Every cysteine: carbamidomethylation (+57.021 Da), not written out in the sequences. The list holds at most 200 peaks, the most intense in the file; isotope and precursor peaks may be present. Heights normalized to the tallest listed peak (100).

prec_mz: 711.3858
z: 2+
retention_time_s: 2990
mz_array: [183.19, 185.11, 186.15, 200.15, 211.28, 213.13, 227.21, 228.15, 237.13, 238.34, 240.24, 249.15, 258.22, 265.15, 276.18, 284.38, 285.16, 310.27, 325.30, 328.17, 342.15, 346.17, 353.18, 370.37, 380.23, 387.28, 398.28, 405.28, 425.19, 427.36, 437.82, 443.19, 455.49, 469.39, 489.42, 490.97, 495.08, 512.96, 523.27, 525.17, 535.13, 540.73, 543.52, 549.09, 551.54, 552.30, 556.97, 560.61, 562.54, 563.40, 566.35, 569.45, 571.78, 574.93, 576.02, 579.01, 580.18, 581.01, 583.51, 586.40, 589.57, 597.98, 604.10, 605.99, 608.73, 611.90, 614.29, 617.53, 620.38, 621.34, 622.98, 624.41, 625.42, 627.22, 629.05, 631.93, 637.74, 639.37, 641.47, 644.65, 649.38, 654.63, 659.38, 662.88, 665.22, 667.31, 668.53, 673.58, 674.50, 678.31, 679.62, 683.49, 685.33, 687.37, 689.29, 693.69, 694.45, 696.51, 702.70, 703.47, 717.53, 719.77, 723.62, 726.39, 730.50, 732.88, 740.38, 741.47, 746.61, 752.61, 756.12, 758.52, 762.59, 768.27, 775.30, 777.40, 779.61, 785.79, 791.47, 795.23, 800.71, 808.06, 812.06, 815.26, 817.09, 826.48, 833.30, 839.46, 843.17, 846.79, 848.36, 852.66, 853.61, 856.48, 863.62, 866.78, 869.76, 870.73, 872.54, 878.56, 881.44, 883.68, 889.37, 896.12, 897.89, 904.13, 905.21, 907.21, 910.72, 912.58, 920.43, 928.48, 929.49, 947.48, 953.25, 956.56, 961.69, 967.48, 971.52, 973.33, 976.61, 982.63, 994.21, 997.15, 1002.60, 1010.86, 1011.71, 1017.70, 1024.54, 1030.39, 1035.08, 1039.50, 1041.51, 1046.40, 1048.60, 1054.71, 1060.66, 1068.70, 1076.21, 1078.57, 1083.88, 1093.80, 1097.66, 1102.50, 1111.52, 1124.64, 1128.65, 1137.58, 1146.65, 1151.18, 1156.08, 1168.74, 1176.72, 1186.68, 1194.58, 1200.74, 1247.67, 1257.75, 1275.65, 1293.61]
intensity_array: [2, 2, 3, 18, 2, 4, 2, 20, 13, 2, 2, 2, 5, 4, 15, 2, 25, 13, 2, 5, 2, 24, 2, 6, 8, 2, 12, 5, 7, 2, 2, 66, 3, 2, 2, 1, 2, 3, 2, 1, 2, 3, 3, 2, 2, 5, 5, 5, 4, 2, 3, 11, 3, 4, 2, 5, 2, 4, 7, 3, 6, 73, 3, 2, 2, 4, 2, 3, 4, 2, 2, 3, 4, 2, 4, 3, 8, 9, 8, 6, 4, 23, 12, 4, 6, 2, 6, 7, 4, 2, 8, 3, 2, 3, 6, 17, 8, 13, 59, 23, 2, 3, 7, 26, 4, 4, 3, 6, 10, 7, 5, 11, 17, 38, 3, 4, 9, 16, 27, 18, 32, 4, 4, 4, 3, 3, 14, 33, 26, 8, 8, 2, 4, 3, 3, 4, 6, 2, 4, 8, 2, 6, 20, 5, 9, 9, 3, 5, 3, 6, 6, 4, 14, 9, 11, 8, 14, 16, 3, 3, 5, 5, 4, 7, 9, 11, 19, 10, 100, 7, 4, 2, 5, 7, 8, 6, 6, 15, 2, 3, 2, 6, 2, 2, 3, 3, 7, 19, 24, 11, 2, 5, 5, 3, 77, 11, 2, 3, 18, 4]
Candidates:
1. NLGIGKISSFEEK - 99%
Elemental formula: C63H104N16O21; Theoretical neutral mass: 1420.7562 Da; Precursor error: +0.6 ppm; Share of listed intensity explained: 36%; Bonds covered: 12 of 12; Protein match: Malate dehydrogenase (MDH2, A0ABM5EMH6); Protein positions: 302-314; Organism: Pogona vitticeps; Neutral mass: 1420.757 Da; Residues the ladder does not order: none
Assigned peaks: 276.18 (y2); 405.28 (y3); 552.30 (y4); 639.37 (y5); 726.39 (y6); 839.46 (y7); 967.48 (y8); 1024.54 (y9); 1137.58 (y10); 569.45 (y10++); 1194.58 (y11); 597.98 (y11++); 654.63 (y12++); 228.15 (b2); 285.16 (b3); 398.28 (b4); 696.51 (b7); 1017.70 (b10); 1146.65 (b11); 1275.65 (b12); 380.23 (b4-H2O); 566.35 (b6-NH3); 1128.65 (b11-H2O); 200.15 (a2); 702.70 (precursor-H2O++)

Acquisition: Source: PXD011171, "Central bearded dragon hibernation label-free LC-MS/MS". Source organism: Pogona vitticeps. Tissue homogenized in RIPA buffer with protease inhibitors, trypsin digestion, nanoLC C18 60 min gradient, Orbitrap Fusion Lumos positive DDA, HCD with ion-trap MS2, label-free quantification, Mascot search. Enzyme used for proteolysis: trypsin. Data acquired on Orbitrap Fusion Lumos. Low-resolution MS/MS; allow 0.5 m/z on fragment masses.